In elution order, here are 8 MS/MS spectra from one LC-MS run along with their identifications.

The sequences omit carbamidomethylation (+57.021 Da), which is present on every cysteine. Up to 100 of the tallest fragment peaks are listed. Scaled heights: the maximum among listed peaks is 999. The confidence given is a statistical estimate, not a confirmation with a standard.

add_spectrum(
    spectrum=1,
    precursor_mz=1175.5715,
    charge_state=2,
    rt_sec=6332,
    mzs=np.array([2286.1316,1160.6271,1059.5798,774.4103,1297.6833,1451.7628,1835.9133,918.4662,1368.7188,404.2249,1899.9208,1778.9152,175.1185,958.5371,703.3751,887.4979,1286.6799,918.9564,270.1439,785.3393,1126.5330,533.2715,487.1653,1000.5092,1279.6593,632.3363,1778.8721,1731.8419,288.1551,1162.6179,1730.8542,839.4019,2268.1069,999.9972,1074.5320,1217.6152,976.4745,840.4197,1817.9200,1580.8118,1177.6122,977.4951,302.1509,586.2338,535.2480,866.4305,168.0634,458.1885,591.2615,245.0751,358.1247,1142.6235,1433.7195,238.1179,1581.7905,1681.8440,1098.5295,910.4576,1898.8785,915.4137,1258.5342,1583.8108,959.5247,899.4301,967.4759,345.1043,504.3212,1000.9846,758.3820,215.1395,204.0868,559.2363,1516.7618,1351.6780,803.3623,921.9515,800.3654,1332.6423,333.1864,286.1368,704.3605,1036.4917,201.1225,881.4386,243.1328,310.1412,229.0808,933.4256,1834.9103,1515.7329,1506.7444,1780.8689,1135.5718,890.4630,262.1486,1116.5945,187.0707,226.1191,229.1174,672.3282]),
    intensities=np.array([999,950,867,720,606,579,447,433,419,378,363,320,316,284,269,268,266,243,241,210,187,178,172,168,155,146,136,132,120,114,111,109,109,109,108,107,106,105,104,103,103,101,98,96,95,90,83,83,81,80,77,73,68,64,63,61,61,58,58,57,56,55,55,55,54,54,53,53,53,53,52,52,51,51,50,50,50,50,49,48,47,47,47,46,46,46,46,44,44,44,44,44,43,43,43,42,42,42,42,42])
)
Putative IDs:
  SSLYGPTEM(ox)AHTTAIAAVEAASR | secure
Theoretical neutral mass: 2349.1271 Da
Bond coverage: 18 of 22
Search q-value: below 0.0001
Fragment annotation: 175.1185 y1, 201.1225 SL internal, 229.1174 VE internal, 262.1486 y2, 270.1439 b3-H2O, 288.1551 b3, 333.1864 y3, 404.2249 y4, 533.2715 y5, 632.3363 y6, 703.3751 y7, 758.3820 y15^2+, 774.4103 y8, 887.4979 y9, 921.9515 y18^2+, 958.5371 y10, 1059.5798 y11, 1142.6235 y12-H2O, 1160.6271 y12, 1297.6833 y13, 1368.7188 y14, 1451.7628 y15-CH4SO, 1681.8440 y17-CH4SO, 1835.9133 y19-CH4SO, 1899.9208 y19

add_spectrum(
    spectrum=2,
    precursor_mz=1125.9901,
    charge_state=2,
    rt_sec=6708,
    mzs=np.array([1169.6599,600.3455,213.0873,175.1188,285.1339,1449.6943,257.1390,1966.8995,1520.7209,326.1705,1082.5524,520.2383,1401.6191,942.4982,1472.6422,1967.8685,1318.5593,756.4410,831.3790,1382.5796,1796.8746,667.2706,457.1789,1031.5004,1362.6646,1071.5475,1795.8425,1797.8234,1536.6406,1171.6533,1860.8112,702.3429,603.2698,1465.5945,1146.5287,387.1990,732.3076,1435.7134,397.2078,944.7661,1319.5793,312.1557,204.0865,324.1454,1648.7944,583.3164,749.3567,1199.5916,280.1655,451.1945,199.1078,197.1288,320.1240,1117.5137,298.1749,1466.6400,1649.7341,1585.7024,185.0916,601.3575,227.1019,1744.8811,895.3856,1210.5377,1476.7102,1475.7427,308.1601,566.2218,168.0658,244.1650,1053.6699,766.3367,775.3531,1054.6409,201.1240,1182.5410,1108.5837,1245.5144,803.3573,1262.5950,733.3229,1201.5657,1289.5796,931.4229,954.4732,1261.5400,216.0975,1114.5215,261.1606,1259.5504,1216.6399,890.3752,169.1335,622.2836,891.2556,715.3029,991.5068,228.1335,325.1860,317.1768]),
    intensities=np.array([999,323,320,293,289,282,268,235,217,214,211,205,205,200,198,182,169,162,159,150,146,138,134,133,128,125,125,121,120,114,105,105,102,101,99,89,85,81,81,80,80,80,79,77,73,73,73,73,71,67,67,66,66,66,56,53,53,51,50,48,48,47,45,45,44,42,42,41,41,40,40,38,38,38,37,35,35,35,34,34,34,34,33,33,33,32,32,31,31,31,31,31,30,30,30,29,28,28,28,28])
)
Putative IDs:
  EPVPDLAM(ox)GDDSIEVTDEM(ox)R | probable
Theoretical neutral mass: 2249.9668 Da
Bond coverage: 10 of 19
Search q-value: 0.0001
Fragment annotation: 175.1188 y1, 199.1078 a2, 227.1019 b2, 298.1749 a3, 308.1601 b3-H2O, 326.1705 b3, 387.1990 y3-CH4SO, 451.1945 y3, 520.2383 b5-H2O, 566.2218 y4, 603.2698 y5-CH4SO, 667.2706 y5, 702.3429 y6-CH4SO, 766.3367 y6, 831.3790 y7-CH4SO, 895.3856 y7, 1031.5004 y9-CH4SO, 1146.5287 y10-CH4SO, 1210.5377 y10, 1382.5796 y12, 1536.6406 y14-CH4SO, 1649.7341 y15-CH4SO

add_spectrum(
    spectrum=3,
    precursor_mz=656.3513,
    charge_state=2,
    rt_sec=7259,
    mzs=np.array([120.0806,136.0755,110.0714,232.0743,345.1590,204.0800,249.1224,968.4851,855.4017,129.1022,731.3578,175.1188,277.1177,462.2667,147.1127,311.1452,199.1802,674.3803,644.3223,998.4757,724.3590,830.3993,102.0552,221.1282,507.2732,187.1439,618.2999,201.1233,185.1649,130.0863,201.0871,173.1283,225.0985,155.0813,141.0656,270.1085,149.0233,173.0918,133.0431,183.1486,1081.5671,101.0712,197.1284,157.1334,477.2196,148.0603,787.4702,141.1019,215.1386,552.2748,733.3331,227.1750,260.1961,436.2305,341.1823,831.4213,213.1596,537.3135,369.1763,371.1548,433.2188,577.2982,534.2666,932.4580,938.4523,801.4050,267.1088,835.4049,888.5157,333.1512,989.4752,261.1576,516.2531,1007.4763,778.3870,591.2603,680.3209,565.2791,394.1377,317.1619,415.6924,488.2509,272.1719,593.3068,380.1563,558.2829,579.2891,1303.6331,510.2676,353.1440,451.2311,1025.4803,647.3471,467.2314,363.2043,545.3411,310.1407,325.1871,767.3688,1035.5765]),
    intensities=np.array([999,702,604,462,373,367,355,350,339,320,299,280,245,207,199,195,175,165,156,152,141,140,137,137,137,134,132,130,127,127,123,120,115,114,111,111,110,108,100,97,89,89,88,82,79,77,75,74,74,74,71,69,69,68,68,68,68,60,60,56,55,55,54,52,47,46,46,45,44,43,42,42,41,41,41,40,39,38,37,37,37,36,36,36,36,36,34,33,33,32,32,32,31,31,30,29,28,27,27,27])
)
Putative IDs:
  FEFTIGNGSVIK | secure
Theoretical neutral mass: 1310.6871 Da
Bond coverage: 6 of 11
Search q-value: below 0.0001
Fragment annotation: 102.0552 imm. E, 120.0806 imm. F, 129.1022 y1-H2O, 130.0863 y1-NH3, 147.1127 y1, 249.1224 a2, 260.1961 y2, 277.1177 b2, 647.3471 prec-H2O^2+, 674.3803 y7, 787.4702 y8, 888.5157 y9, 1035.5765 y10

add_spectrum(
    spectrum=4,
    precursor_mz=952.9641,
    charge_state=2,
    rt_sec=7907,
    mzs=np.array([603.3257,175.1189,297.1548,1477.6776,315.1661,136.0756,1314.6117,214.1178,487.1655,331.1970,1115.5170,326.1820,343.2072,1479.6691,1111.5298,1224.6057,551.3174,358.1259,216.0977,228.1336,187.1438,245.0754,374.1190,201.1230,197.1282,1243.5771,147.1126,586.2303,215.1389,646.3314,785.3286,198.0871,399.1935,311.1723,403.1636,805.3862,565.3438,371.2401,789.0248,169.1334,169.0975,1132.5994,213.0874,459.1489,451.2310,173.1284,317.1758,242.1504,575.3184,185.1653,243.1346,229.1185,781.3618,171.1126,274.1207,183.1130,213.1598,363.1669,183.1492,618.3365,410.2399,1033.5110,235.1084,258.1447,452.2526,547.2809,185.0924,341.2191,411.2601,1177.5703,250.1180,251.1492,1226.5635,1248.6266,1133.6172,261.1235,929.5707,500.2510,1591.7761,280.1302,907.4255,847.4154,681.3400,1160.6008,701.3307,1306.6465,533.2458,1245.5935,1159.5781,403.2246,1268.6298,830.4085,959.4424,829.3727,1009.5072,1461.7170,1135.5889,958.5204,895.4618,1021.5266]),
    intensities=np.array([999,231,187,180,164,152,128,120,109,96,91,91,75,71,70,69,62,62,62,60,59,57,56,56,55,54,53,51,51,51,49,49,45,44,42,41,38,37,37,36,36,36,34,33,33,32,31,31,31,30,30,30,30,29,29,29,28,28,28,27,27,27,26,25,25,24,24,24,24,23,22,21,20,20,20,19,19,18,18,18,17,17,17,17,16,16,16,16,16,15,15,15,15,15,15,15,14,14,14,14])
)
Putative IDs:
  VNTIYAQYFSDPYPAR | secure
Theoretical neutral mass: 1903.9105 Da
Bond coverage: 10 of 15
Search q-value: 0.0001
Fragment annotation: 136.0756 imm. Y, 169.0975 PA internal, 175.1189 y1, 185.0924 DP-CO internal, 187.1438 TI-CO internal, 197.1282 TI-H2O internal, 198.0871 NT-H2O internal, 213.0874 DP internal, 214.1178 b2, 215.1389 TI internal, 216.0977 NT internal, 235.1084 YA internal, 261.1235 PY internal, 297.1548 b3-H2O, 315.1661 b3, 326.1820 y3-NH3, 343.2072 y3, 363.1669 YAQ internal, 410.2399 b4-H2O, 603.3257 y5, 701.3307 y6-NH3, 805.3862 y7, 1115.5170 y9, 1243.5771 y10, 1314.6117 y11, 1477.6776 y12

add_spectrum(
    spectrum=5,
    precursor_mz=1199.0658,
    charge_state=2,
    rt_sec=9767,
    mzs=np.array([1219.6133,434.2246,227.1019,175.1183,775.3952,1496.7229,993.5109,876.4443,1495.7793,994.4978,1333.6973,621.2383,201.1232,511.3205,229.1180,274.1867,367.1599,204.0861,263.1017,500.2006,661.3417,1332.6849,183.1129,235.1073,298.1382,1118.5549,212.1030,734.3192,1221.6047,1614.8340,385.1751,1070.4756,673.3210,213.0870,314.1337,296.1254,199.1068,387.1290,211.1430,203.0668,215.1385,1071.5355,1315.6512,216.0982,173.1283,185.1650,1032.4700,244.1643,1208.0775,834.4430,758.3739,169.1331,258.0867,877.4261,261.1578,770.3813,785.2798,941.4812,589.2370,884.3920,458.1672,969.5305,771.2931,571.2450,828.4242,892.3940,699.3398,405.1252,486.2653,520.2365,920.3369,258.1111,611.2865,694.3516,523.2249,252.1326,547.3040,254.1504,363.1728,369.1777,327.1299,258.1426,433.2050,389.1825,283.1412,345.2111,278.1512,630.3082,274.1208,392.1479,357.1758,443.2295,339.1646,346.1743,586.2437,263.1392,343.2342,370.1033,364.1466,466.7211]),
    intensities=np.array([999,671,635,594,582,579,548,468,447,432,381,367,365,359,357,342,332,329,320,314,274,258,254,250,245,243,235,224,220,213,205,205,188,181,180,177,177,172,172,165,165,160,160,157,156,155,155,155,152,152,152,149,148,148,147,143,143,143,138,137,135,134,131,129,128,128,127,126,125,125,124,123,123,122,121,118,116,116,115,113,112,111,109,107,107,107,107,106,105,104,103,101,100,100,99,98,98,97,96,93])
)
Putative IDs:
  IDSSDPESAYITELTNNIASEK | probable
Theoretical neutral mass: 2396.1231 Da
Bond coverage: 10 of 21
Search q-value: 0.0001
Fragment annotation: 201.1232 a2, 229.1180 b2, 258.1426 y2-H2O, 296.1254 PES-H2O internal, 298.1382 b3-H2O, 314.1337 PES internal, 385.1751 b4-H2O, 405.1252 DSSD internal, 434.2246 y4, 500.2006 b5-H2O, 547.3040 y5, 661.3417 y6, 758.3739 y7-NH3, 775.3952 y7, 876.4443 y8, 1118.5549 y10, 1219.6133 y11, 1315.6512 y12-NH3, 1332.6849 y12, 1333.6973 y12 iso1, 1495.7793 y13

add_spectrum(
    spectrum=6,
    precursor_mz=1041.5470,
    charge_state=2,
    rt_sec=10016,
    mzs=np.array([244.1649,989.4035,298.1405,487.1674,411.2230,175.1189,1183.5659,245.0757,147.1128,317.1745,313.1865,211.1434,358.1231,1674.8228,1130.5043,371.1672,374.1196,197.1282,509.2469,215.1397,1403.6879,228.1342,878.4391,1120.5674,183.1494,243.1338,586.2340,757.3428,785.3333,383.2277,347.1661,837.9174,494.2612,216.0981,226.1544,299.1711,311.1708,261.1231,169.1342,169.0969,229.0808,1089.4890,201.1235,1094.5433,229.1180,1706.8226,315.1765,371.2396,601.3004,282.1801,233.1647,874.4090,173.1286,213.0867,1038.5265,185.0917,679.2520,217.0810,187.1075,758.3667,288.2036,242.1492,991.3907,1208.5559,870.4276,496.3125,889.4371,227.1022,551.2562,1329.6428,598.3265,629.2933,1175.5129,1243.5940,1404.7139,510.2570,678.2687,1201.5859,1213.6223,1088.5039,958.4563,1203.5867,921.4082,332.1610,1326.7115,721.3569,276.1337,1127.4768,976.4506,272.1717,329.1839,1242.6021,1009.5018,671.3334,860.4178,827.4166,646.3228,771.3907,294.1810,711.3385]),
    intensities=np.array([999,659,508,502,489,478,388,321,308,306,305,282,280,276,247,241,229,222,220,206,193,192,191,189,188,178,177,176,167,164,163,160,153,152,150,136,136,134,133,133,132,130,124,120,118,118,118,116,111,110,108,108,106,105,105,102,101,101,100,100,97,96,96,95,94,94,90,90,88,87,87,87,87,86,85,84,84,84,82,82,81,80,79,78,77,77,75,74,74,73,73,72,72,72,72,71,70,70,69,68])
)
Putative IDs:
  LPAELM(ox)AQFTTLEYTIPK | probable
Theoretical neutral mass: 2081.0755 Da
Bond coverage: 5 of 17
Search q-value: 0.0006
Fragment annotation: 147.1128 y1, 183.1494 a2, 211.1434 b2, 226.1544 y2-H2O, 244.1649 y2, 282.1801 b3, 383.2277 a4, 411.2230 b4, 1201.5859 b11-H2O

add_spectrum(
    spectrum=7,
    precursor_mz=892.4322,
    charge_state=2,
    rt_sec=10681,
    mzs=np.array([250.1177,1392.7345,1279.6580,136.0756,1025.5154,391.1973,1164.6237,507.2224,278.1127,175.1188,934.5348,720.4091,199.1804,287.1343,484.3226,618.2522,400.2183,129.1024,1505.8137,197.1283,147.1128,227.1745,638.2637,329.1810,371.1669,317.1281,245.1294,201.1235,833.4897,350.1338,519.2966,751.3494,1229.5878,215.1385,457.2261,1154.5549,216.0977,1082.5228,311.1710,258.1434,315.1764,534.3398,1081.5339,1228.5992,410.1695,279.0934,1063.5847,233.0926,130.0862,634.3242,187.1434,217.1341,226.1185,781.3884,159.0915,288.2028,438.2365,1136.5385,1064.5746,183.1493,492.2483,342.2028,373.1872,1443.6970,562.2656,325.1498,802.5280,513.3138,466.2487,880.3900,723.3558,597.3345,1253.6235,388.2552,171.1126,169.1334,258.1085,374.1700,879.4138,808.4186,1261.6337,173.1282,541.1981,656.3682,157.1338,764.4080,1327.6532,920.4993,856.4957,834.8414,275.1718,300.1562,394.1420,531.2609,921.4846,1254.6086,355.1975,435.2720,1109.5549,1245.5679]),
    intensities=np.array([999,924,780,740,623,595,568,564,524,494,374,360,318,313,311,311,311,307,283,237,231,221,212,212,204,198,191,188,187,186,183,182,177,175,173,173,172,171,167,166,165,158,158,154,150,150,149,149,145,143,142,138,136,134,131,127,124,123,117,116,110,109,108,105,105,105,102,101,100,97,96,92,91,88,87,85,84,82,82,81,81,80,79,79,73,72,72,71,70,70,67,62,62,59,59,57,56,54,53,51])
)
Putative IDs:
  LTNAMVEPFFDMLQK | probable
Theoretical neutral mass: 1782.8685 Da
Bond coverage: 12 of 14
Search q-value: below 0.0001
Fragment annotation: 129.1024 y1-H2O, 130.0862 y1-NH3, 147.1128 y1, 187.1434 a2, 197.1283 b2-H2O, 215.1385 b2, 258.1434 y2-NH3, 275.1718 y2, 311.1710 b3-H2O, 329.1810 b3, 388.2552 y3, 400.2183 b4, 519.2966 y4, 531.2609 b5, 634.3242 y5, 781.3884 y6, 1025.5154 y8, 1136.5385 y9-H2O, 1154.5549 y9, 1253.6235 y10

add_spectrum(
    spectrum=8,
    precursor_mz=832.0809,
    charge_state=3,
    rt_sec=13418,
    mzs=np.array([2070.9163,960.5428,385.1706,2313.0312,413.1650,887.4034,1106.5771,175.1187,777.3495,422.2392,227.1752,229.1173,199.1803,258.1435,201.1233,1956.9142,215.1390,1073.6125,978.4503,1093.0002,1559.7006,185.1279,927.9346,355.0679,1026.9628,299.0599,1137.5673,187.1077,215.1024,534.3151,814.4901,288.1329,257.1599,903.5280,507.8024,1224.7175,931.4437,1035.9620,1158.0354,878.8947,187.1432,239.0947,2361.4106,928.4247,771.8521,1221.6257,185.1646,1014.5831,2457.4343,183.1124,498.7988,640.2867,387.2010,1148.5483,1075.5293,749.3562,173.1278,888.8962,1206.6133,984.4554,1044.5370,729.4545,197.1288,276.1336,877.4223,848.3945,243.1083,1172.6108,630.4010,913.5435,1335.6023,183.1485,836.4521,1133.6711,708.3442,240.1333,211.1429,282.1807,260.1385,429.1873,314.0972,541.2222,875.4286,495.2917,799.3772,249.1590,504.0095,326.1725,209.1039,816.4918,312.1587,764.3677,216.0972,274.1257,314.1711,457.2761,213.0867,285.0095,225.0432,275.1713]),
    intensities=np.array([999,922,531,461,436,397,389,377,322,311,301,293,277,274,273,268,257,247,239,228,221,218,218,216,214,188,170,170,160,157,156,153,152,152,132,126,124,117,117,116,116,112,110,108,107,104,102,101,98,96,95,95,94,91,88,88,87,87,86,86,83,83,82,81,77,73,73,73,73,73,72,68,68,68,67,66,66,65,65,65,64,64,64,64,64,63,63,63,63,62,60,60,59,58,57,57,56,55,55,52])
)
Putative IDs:
  (pyro)-QSDVQVHATLTGHSDVDLSVFQK | secure
Theoretical neutral mass: 2493.2136 Da
Bond coverage: 12 of 22
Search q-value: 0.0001
Fragment annotation: 257.1599 y2-H2O, 258.1435 y2-NH3, 275.1713 y2, 314.0972 b3, 385.1706 a4, 413.1650 b4, 422.2392 y3, 541.2222 b5, 640.2867 b6, 708.3442 y13-NH3^2+, 749.3562 a7, 771.8521 b15-NH3^2+, 777.3495 b7, 836.4521 y7, 848.3945 b8, 878.8947 b17-NH3^2+, 887.4034 b17^2+, 978.4503 b19-H2O^2+, 1137.5673 y10, 1559.7006 b15

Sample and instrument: Taxon: Schistosoma mansoni. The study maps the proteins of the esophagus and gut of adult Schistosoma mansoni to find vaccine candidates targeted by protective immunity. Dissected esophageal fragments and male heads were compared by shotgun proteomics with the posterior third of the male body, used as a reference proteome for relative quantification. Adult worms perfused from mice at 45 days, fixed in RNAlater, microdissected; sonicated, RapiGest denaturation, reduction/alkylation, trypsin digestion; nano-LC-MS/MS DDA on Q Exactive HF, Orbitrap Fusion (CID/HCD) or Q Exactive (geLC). The sample: material: male head; time: adult, 45 days after mouse infection; sex: male. Digestion protease: trypsin.